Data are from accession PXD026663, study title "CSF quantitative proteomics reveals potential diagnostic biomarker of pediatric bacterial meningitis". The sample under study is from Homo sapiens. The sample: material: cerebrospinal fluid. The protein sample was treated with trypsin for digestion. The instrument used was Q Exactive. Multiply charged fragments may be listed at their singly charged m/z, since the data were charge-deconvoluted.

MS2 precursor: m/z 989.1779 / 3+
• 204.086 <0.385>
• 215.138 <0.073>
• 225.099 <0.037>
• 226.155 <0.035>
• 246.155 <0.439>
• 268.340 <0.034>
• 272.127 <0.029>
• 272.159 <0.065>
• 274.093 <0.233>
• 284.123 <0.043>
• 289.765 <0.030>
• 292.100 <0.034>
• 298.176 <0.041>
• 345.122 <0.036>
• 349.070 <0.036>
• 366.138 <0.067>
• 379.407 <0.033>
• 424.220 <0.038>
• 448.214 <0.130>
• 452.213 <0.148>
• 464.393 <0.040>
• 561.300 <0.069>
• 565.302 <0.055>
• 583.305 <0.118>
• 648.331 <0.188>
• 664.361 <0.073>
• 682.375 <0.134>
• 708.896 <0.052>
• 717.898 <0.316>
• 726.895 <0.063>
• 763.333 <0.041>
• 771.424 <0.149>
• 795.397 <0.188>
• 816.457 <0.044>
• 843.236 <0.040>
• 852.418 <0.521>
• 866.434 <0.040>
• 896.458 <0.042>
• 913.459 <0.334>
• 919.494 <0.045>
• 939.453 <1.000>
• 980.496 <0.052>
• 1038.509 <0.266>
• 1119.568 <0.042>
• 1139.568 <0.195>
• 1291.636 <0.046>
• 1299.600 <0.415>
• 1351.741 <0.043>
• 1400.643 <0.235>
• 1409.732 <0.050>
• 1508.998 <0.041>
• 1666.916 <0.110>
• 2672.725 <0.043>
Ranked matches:
- ESGPVLVKPTETLTLTC[+57.0215]TVSGFSLSN[+0.9840]AR (prob. 99%)
Modified residues: carbamidomethylation on C17 and deamidation on N26; Molecular formula: C128H213N33O45S; Precursor mass error: +0.2 ppm; Share of listed intensity explained: 69%
What each peak is: [(246.155, "y2 +AR"), (448.214, "y4 +SN[+0.9840]"), (561.300, "y5 +L"), (648.331, "y6 +S"), (795.397, "y7 +F"), (852.418, "y8 +G"), (939.453, "y9 +S"), (1038.509, "y10 +V"), (1139.568, "y11 +T"), (1299.600, "y12 +C[+57.0215]"), (1400.643, "y13 +T"), (583.305, "b6"), (682.375, "b7 +V"), (1351.741, "b13"), (726.895, "b14 2+ +T"), (1666.916, "b16 +LT"), (1409.732, "y27-H2O 2+"), (452.213, "b5-H2O"), (565.302, "b6-H2O"), (664.361, "b7-H2O"), (717.898, "b14-H2O 2+"), (215.138, "int. TL"), (226.155, "int. KP")]